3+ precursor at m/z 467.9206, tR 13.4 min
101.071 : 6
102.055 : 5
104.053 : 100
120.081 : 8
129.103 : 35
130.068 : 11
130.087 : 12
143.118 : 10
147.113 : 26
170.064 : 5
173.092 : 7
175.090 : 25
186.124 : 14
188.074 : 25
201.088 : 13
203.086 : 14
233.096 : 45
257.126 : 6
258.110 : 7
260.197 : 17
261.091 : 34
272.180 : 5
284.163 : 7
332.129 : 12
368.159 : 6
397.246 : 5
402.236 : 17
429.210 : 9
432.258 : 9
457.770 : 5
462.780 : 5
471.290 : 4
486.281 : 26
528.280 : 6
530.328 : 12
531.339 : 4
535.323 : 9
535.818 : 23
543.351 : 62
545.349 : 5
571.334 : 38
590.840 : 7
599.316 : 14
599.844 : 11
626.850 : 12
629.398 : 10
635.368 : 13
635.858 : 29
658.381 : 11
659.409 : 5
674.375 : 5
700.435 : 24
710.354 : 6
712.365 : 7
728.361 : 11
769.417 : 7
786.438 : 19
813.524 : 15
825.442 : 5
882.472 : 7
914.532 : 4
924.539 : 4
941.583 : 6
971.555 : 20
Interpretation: MEAVGKQDPSVIK
Match confidence: near certain
Mods: none | Matched intensity: 64% | Bonds covered: 10 of 12 | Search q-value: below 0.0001 | Taxon: Methanococcus maripaludis | Precursor neutral mass: 1400.740 Da | Order not fixed by the main ion series: P9-V11
Identified fragments: [(104.053, "immonium M"), (543.351, "y5"), (233.096, "a2"), (571.334, "y11(2+)"), (129.103, "y1-H2O"), (261.091, "b2"), (635.858, "y12(2+)"), (147.113, "y1"), (486.281, "y9(2+)"), (535.818, "y10(2+)"), (971.555, "y9"), (786.438, "y7"), (260.197, "y2"), (186.124, "internal GK"), (201.088, "internal EA"), (626.850, "y12-H2O(2+)"), (130.087, "y1-NH3"), (332.129, "b3"), (658.381, "y6"), (429.210, "internal GKQD"), (173.092, "internal EA-CO"), (284.163, "internal PSV"), (769.417, "y7-NH3"), (101.071, "immonium Q"), (102.055, "immonium E"), (457.770, "y8(2+)"), (272.180, "y5(2+)"), (397.246, "internal PSVI"), (914.532, "y8")]
Likely interfering peptide: MAEGAQLAVKPSAK, 3+, precursor 467.59. Ions: b2 203.086, y4 402.236, y5 530.328, y6 629.398, y7 700.435, y8 813.524, y9 941.583

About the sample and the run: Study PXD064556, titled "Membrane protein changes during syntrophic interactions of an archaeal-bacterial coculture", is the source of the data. The study's record names Nitratidesulfovibrio vulgaris str. Hildenborough and Methanococcus maripaludis S2. Recorded for this sample: treatment: monoculture; material: whole cells; medium: CCMA medium, anaerobic, 37 °C; time: stationary phase. Digested with trypsin. Data were collected with HCD fragmentation on Orbitrap Exploris 480.